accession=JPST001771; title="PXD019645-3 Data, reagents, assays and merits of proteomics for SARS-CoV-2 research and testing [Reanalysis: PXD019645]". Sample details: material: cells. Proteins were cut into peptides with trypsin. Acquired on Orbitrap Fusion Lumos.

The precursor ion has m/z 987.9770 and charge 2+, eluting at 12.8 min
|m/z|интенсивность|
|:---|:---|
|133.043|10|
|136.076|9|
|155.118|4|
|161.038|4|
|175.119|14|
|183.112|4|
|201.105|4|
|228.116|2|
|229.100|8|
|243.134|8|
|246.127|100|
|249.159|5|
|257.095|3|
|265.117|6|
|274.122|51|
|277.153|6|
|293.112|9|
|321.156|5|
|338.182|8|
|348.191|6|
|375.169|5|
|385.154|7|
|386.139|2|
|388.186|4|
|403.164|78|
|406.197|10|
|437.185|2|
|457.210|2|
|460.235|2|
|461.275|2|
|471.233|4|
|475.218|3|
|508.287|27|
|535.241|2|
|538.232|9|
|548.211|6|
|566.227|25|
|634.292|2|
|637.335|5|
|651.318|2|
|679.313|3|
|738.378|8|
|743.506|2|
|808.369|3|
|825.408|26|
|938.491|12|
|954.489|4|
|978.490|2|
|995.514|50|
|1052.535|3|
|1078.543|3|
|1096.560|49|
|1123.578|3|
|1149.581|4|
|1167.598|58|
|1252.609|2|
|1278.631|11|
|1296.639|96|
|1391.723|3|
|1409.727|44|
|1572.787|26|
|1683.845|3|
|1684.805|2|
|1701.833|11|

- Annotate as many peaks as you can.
  y1 175.119 | y2 338.182 | y4 508.287 | y5 637.335 | y6 738.378 | y7 825.408 | y8 938.491 | y9 995.514 | y10 1096.560 | y11 1167.598 | y12 1296.639 | y13 1409.727 | y14 1572.787 | y15 1701.833 | b2 274.122 | b3 403.164 | b4 566.227 | b5 679.313 | y2-NH3 321.156 | y9-NH3 978.490 | y10-H2O 1078.543 | y11-H2O 1149.581 | y12-H2O 1278.631 | y13-H2O 1391.723 | y15-NH3 1684.805 | b3-H2O 385.154 | b4-H2O 548.211 | a1 133.043 | a2 246.127 | a3 375.169 | a4 538.232 | a5 651.318 | int(IE) 243.134 | int(YI-CO) 249.159 | int(EY-CO) 265.117 | int(YI) 277.153 | int(EY) 293.112 | int(IEY-H2O) 388.186 | int(IEY) 406.197 | int(EYIE) 535.241 | immonium Y 136.076

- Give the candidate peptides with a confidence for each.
  C[Carbamidomethyl]IEYIEATGLSTEGIYR - secure, 99%